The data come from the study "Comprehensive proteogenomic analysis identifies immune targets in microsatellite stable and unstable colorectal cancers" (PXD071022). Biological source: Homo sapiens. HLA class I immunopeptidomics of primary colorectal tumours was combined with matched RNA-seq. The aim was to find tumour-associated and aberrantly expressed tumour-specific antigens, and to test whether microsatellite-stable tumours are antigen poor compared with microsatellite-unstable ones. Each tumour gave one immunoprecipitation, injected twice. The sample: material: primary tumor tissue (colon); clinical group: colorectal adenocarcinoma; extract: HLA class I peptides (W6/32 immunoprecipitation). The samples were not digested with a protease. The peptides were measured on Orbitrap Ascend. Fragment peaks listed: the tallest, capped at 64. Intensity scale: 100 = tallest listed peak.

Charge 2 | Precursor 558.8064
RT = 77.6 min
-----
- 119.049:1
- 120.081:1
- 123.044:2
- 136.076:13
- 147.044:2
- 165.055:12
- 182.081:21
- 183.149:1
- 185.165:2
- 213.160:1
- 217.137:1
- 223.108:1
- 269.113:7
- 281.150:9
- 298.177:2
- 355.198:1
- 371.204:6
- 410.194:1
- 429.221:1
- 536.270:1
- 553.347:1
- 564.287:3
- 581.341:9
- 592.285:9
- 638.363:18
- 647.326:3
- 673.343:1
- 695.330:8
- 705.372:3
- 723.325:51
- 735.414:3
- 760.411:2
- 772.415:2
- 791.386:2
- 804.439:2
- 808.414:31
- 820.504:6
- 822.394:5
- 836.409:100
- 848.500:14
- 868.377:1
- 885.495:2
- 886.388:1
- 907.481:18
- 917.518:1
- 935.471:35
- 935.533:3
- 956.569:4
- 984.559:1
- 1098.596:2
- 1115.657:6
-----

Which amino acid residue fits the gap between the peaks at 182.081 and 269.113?
Taking the difference yields 87.032, in agreement with serine (S), residue mass 87.032.

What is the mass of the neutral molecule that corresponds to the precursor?
1115.598 Da [(m/z − 1.00728) × 2].

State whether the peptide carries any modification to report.
The answer is no.

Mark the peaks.
m/z 182.081: y1
m/z 269.113: y2
m/z 536.270: y5
m/z 371.204: b3
m/z 581.341: b5
m/z 638.363: b6
m/z 735.414: b7
m/z 848.500: b8
m/z 935.533: b9
m/z 917.518: b9-H2O
m/z 553.347: a5
m/z 820.504: a8
m/z 298.177: int(PLS)
m/z 355.198: int(GPLS)
m/z 136.076: Imm-Y

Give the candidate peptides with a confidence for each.
RVDPIGPLSY
Estimated confidence: firm, 99%
Looks chimeric with: SRNAYMLVY (2+), giving y2 281.150, b4 429.221, b5 592.285, b6 723.325, b7 836.409, b8 935.471